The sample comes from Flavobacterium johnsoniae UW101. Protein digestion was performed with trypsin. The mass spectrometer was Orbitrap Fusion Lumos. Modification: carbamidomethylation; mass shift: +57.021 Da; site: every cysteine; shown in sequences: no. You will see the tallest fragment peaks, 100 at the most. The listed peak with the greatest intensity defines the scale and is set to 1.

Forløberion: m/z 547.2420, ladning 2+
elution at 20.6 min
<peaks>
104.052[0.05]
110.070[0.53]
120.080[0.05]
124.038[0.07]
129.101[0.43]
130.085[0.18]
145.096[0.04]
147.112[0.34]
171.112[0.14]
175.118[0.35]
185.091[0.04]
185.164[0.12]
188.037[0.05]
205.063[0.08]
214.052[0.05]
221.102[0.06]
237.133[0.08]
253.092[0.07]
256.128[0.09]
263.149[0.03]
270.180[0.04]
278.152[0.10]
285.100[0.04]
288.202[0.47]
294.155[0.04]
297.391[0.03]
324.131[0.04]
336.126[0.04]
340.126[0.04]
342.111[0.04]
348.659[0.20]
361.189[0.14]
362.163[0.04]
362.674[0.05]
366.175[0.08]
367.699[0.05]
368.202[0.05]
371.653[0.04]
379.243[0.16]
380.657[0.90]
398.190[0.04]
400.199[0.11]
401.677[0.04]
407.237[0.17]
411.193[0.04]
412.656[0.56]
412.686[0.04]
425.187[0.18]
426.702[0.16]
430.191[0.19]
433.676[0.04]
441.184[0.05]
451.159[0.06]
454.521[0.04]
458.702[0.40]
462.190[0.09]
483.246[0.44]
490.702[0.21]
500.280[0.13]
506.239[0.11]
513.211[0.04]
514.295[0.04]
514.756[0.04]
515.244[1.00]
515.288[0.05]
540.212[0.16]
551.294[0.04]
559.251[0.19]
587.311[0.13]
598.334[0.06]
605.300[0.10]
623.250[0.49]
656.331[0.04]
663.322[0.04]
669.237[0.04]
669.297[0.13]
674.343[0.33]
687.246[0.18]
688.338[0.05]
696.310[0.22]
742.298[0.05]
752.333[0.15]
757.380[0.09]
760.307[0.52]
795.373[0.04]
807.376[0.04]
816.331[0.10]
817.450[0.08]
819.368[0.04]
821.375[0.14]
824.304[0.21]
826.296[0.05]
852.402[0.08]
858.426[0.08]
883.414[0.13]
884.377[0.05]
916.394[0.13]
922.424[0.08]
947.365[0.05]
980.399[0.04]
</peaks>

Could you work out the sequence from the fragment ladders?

Neutral mass 1092.469 Da (precursor m/z 547.2420, 2+).

y ladder, read from the C-terminal end, beginning with water plus a proton (19.018):
y1 147.112: +128.094 = K
y2 278.152: +131.040 = M
y3 425.187: +147.035 = M(+15.99)
y4 540.212: +115.025 = D
y5 687.246: +147.034 = M(+15.99)
y6 824.304: +137.058 = H
y(n) 980.399: +156.095 = a gap that fits R, or G + V (order open)
End of the y ladder to MH+: 113.08 = L/I

b series read N-terminus first; origin at a proton (1.007):
b2 171.112: +170.105 = a gap that fits A + V, or G + L/I (order open)
b3 270.180: +99.068 = V
b4 407.237: +137.057 = H
b6 669.297: +262.060 = a gap that fits D + M(+15.99) (order open)
b7 816.331: +147.034 = M(+15.99)
b8 947.365: +131.034 = M
Step from the last b ion to MH+ less water: 128.10 = K

Between the cleavages of b 171.112 and y 980.399, by the precursor mass: 57.03 = G

Match: LGVHM[Oxidation]DM[Oxidation]MK, calculated mass 1092.477 Da. The ladders do not distinguish L from I.

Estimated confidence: secure, 99%
Assigned peaks: 104.052 (immonium M) | 110.070 (immonium H) | 129.101 (y1-H2O+) | 130.085 (y1-NH3+) | 147.112 (y1+) | 171.112 (b2+) | 270.180 (b3+) | 278.152 (y2+) | 294.155 (internal GVH) | 361.189 (y3-CH4SO+) | 379.243 (a4+) | 380.657 (y6-CH4SO++) | 407.237 (b4+) | 412.656 (y6++) | 425.187 (y3+) | 430.191 (y7-CH4SO++) | 458.702 (y8-CH4SO++) | 462.190 (y7++) | 490.702 (y8++) | 515.244 (precursor-CH4SO++) | 540.212 (y4+) | 605.300 (b6-CH4SO+) | 623.250 (y5-CH4SO+) | 669.237 (y5-H2O+) | 669.297 (b6+) | 687.246 (y5+) | 752.333 (b7-CH4SO+) | 760.307 (y6-CH4SO+) | 816.331 (b7+) | 824.304 (y6+) | 916.394 (y8-CH4SO+) | 947.365 (b8+) | 980.399 (y8+)